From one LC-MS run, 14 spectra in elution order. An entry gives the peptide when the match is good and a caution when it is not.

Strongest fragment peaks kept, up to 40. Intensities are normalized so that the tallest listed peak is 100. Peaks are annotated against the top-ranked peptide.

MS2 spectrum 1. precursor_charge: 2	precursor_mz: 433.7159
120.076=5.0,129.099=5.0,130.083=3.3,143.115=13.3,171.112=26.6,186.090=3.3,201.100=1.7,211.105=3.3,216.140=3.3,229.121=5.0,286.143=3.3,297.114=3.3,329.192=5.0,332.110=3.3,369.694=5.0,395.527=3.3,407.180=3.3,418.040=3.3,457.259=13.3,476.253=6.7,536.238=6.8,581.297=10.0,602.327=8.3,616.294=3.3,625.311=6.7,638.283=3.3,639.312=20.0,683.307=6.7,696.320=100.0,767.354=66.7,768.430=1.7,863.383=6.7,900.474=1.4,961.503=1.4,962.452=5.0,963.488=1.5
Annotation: 581.297 y5; 696.320 y6 +D; 767.354 y7 +A; 171.112 b2 +VA; 286.143 b3 +D; 332.110 internal DES
Potential peptides: {"VADESFAK": "very likely"}
Modifications: none; Calculated mass: 865.4181 Da; Precursor neutral mass: 865.417 Da

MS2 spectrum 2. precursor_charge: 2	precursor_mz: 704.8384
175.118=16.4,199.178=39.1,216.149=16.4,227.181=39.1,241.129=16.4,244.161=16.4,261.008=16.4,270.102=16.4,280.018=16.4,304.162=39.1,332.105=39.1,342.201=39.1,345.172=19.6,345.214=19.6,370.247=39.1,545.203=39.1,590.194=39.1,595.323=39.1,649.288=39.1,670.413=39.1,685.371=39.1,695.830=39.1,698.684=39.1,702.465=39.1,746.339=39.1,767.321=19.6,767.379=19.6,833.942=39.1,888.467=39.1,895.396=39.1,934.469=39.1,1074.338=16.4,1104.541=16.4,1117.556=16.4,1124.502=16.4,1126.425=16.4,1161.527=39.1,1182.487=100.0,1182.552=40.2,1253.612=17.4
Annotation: 175.118 y1 +R; 304.162 y2 +E; 767.321 y6; 895.396 y7 +Q; 1182.487 y10 +DTA; 342.201 b3 +LID; 934.469 b8; 199.178 a2; 695.830 precursor-H2O^2
Potential peptides: {"LIDTAQEYGNER": "near certain"}
Modifications: none; Calculated mass: 1407.6630 Da; Precursor neutral mass: 1407.662 Da

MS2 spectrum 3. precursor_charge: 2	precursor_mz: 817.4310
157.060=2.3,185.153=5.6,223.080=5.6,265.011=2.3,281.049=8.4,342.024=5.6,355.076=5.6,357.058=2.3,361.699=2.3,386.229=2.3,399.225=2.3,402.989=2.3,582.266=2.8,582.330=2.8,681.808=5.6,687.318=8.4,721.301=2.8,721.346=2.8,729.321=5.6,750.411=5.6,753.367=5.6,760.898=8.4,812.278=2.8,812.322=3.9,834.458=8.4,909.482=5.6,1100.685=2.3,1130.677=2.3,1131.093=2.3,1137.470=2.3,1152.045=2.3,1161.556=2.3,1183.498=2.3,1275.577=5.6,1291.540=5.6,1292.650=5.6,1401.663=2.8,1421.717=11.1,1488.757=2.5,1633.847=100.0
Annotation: 834.458 y7; 1292.650 y11; 1421.717 y12 +E; 760.898 y13^2 +V; 687.318 b6; 1633.847 precursor
Potential peptides: {"IVESEEITEKIESK": "very likely"}
Modifications: none; Calculated mass: 1632.8458 Da; Precursor neutral mass: 1632.847 Da

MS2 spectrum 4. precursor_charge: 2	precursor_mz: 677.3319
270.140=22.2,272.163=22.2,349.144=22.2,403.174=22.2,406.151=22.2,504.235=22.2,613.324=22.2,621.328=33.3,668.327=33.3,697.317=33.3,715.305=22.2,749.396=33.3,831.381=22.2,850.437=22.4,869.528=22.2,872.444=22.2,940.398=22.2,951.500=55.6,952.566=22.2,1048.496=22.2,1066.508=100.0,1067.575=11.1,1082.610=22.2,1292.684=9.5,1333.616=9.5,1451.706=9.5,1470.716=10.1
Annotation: 621.328 y5; 749.396 y6 +Q; 850.437 y7 +T; 951.500 y8 +T; 1066.508 y9 +D; 504.235 b5; 1048.496 y9-H2O; 270.140 b3-H2O; 668.327 precursor-H2O^2
Potential peptides: {"SSIDTTQGEIFR": "very likely"}
Modifications: none; Calculated mass: 1352.6572 Da; Precursor neutral mass: 1352.649 Da

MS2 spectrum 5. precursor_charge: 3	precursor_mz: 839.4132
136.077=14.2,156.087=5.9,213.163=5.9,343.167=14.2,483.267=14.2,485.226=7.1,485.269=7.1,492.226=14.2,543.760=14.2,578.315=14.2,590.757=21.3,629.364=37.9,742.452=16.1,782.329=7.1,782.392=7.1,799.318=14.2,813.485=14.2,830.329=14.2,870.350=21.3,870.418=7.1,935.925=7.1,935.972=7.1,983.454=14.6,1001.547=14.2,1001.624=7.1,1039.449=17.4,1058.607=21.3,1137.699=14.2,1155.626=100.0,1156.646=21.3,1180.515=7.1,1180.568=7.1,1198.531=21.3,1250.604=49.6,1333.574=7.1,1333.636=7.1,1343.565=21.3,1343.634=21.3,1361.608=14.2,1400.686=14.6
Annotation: 629.364 y6; 742.452 y7 +I; 813.485 y8 +A; 1001.547 y10 +TS; 1155.626 y12 +PG; 578.315 y12^2; 799.318 b8; 870.350 b9 +A; 983.454 b10 +L; 492.226 b10^2; 1198.531 b13 +GGT; 1361.608 b14 +Y; 1180.515 b13-H2O; 590.757 b13-H2O^2; 1343.565 b14-H2O; 136.077 imm. Y
Potential peptides: {"SHASADTEALGGTYPGTSAIPSQAVK": "very likely"}
Modifications: none; Calculated mass: 2515.2191 Da; Precursor neutral mass: 2515.218 Da

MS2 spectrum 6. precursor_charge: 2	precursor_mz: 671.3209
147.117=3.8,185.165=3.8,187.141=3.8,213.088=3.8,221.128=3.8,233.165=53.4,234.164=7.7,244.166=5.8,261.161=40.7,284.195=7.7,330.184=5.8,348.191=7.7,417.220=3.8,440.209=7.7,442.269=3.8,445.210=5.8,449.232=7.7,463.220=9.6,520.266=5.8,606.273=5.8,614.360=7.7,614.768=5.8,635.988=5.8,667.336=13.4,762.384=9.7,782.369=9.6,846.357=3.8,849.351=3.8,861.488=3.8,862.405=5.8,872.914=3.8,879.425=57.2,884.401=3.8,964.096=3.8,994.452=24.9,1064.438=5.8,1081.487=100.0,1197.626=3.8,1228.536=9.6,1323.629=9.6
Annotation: 449.232 y4; 520.266 y5 +A; 667.336 y6 +F; 782.369 y7 +D; 879.425 y8 +P; 440.209 y8^2; 1081.487 y10 +SD; 1228.536 y11 +F; 614.768 y11^2; 261.161 b2 +LF; 348.191 b3 +S; 463.220 b4 +D; 994.452 b9; 862.405 y8-NH3; 1064.438 y10-NH3; 606.273 y11-NH3^2; 330.184 b3-H2O; 445.210 b4-H2O; 233.165 a2; 213.088 internal DP
Potential peptides: {"LFSDPDFATNSK": "near certain"}
Modifications: none; Calculated mass: 1340.6248 Da; Precursor neutral mass: 1340.627 Da

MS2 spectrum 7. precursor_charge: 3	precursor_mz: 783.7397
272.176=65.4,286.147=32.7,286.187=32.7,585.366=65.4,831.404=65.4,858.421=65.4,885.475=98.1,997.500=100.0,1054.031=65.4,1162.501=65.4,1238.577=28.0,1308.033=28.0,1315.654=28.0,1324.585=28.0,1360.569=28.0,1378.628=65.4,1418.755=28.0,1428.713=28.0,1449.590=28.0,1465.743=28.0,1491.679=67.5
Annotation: 272.176 y2 +PR; 585.366 y5 +VTI; 885.475 y8 +NAD; 1315.654 y12; 997.500 y18^2; 1054.031 y19^2 +L
Potential peptides: {"ELLTEPHTIQSSQNADVTIPR": "very likely"}
Modifications: none; Calculated mass: 2348.1972 Da; Precursor neutral mass: 2348.197 Da

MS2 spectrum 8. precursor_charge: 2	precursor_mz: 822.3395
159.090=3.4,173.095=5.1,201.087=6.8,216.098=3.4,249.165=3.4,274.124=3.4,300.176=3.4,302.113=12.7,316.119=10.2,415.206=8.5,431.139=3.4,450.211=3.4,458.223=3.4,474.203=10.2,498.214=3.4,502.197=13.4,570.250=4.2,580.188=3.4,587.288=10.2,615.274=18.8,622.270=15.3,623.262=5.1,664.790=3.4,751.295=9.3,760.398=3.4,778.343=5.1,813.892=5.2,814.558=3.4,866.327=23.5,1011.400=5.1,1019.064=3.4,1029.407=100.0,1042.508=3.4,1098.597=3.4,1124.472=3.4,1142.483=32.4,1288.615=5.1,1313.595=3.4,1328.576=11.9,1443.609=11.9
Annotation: 450.211 y4; 622.270 y6 +GD; 866.327 y8 +DE; 1029.407 y9 +Y; 1142.483 y10 +L; 1328.576 y11 +W; 664.790 y11^2; 1443.609 y12 +D; 201.087 b2 +AE; 316.119 b3 +D; 502.197 b4 +W; 615.274 b5 +L; 778.343 b6 +Y; 1011.400 y9-H2O; 1124.472 y10-H2O; 173.095 a2; 474.203 a4; 587.288 a5; 302.113 internal DW; 159.090 imm. W
Potential peptides: {"AEDWLYDEGDDSTK": "near certain"}
Modifications: none; Calculated mass: 1642.6635 Da; Precursor neutral mass: 1642.664 Da

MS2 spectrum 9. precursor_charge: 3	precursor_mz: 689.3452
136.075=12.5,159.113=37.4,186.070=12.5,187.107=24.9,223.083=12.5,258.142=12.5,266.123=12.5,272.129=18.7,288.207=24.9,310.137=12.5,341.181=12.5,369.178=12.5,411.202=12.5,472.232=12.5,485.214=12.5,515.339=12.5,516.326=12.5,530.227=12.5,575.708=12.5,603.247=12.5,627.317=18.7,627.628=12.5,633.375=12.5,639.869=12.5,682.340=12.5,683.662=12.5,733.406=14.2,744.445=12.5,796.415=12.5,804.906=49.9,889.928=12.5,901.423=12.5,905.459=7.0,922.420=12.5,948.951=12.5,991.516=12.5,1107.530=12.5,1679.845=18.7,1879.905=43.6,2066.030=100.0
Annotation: 288.207 y2 +LR; 733.406 y6; 804.906 y13^2; 1679.845 y14 +A; 1879.905 y16 +AE; 627.317 y16^3; 187.107 b2 +SV; 258.142 b3 +A; 889.928 b16^2; 369.178 b4-H2O; 682.340 b7-H2O; 159.113 a2; 683.662 precursor-NH3^3; 2066.030 precursor
Potential peptides: {"SVAEAIEEKNFDKAMDLR": "very likely"}
Modifications: none; Calculated mass: 2065.0150 Da; Precursor neutral mass: 2065.014 Da

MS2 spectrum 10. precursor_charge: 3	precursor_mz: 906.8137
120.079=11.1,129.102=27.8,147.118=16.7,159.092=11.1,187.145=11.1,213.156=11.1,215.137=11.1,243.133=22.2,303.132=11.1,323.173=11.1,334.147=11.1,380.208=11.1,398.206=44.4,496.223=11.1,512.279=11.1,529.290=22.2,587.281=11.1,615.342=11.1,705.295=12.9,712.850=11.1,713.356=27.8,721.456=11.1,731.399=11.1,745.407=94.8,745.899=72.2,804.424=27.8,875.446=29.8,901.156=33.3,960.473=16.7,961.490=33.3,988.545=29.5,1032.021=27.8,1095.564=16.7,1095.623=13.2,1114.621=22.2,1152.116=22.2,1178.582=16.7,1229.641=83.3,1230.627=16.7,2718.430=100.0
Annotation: 804.424 y8; 875.446 y9 +A; 988.545 y10 +I; 745.407 y14^2; 1095.564 y21^2; 1152.116 y22^2 +I; 303.132 b3 +NST; 529.290 b5 +II; 1114.621 b11; 1229.641 b12 +D; 129.102 y1-H2O; 398.206 b4-H2O; 512.279 b5-NH3; 901.156 precursor-NH3^3; 2718.430 precursor; 243.133 internal EL; 120.079 imm. F
Potential peptides: {"NSTIIKELSGADPKEFIAALNQSSGK": "very likely"}
Modifications: none; Calculated mass: 2717.4236 Da; Precursor neutral mass: 2717.419 Da

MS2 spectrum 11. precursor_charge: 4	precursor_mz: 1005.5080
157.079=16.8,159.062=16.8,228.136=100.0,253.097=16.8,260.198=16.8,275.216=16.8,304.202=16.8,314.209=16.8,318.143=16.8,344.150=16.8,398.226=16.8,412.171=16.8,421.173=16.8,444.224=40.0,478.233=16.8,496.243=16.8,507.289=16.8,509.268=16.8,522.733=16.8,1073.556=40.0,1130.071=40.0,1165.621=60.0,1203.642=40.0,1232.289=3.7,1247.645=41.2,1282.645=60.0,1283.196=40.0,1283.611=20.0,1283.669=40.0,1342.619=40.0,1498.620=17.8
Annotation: 1165.621 y10; 1073.556 y19^2; 1130.071 y20^2 +L; 1203.642 y21^2 +F; 1282.645 y23^2 +AS; 228.136 b2 +VQ; 1342.619 b13; 1247.645 y11-NH3; 496.243 b5-NH3
Potential peptides: {"VQVADNKDEAASNIASFLNSSIVEHDVPAEFFADLKK": "toss-up"}
Precursor neutral mass: 4018.003 Da

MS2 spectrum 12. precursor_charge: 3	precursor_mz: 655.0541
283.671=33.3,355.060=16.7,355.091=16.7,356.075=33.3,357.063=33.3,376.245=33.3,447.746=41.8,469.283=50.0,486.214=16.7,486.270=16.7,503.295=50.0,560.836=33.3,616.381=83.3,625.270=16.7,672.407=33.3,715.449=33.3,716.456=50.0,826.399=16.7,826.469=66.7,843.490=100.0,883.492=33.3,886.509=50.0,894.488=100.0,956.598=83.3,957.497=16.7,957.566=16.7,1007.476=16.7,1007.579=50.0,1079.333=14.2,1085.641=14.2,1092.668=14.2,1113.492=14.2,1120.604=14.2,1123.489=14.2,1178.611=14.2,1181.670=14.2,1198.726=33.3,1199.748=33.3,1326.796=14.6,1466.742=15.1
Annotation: 503.295 y4; 616.381 y5 +I; 715.449 y6 +V; 843.490 y7 +Q; 956.598 y8 +L; 1198.726 y10 +EL; 1326.796 y11 +Q; 469.283 b4; 283.671 b5^2 +P; 894.488 b8 +AQE; 447.746 b8^2; 1007.579 b9 +L; 560.836 b10^2 +L; 486.270 y4-NH3; 826.469 y7-NH3; 1181.670 y10-NH3; 886.509 b16-NH3^2
Potential peptides: {"RVVNPAQELLQVIQSIR": "near certain"}
Modifications: none; Calculated mass: 1962.1374 Da; Precursor neutral mass: 1962.140 Da

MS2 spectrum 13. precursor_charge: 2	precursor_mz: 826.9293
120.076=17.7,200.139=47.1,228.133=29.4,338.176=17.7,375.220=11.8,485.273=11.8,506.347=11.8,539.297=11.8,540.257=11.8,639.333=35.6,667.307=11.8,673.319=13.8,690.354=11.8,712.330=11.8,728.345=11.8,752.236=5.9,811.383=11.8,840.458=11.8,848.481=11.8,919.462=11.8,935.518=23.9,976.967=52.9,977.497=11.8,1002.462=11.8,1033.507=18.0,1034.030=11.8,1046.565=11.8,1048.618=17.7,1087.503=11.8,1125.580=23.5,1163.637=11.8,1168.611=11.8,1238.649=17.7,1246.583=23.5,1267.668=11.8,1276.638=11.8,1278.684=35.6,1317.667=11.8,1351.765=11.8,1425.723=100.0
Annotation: 848.481 y7; 935.518 y8 +S; 1048.618 y9 +L; 1163.637 y10 +D; 1425.723 y12 +FD; 228.133 b2 +NL; 1246.583 b11; 200.139 a2
Potential peptides: {"NLFDDLSNLDVFIK": "very likely"}
Modifications: none; Calculated mass: 1651.8457 Da; Precursor neutral mass: 1651.844 Da

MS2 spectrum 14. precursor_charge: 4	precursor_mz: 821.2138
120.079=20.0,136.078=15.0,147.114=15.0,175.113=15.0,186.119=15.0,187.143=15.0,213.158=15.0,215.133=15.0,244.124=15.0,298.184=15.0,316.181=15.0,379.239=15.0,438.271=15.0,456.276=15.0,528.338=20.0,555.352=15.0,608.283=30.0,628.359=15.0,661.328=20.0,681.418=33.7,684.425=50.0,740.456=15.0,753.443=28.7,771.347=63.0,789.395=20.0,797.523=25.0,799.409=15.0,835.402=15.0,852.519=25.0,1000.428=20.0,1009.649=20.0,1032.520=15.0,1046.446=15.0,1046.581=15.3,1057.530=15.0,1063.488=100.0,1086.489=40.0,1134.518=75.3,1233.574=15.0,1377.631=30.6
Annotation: 147.114 y1 +K; 661.328 y6; 835.402 y8 +SS; 1063.488 y11 +GGN; 1134.518 y12 +A; 1233.574 y13 +V; 1377.631 y15 +GS; 1046.446 y11-NH3; 608.283 y13-H2O^2; 187.143 a2
Potential peptides: {"ITPVTVTLAAVVLTTLVIVGSVAGGNSSNQSQGK": "toss-up"}
Precursor neutral mass: 3280.826 Da

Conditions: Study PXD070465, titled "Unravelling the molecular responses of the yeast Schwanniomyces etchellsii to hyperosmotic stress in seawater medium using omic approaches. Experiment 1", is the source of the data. Schwanniomyces etchellsii was grown in freshwater-based (YPD) or seawater-based (SW-YPD) medium and sampled at different growth stages. Proteomes were compared to find molecular features behind its halotolerance. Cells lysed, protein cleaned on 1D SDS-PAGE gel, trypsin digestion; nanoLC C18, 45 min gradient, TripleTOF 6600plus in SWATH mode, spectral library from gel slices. Recorded for this sample: organism: Schwanniomyces etchellsii; strain: CECT 11406; material: yeast cells. Digestion was done with trypsin. Instrument of acquisition: TripleTOF 6600+.